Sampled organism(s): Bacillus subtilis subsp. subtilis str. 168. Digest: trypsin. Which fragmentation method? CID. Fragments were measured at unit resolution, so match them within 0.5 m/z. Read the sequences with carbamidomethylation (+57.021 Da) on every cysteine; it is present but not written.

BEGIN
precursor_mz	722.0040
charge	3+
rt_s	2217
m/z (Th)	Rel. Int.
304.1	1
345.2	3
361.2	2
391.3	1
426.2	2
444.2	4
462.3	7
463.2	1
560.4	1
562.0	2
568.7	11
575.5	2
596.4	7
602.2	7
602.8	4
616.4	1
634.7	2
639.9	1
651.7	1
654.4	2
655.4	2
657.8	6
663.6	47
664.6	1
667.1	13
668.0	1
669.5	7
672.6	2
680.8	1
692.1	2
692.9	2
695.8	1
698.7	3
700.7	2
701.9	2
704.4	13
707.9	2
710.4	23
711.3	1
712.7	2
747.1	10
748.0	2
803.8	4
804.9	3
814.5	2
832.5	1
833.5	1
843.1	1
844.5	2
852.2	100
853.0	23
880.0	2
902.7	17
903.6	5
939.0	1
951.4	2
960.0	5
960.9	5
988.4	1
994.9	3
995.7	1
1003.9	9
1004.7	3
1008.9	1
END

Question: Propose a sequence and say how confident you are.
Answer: ASSDTPLCPLCGSKMVDGIR
P(correct): 99%

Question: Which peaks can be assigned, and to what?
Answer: y3+ = 345.2; b5+ = 462.3; b5+ iso1 = 463.2; y15+++ = 568.7; y12-H2O++ = 657.8; y12++ = 667.1; y18+++ = 669.5; y13++ = 747.1; y15++ = 852.2; y16++ = 902.7; y17++ = 960.0; y18++ = 1003.9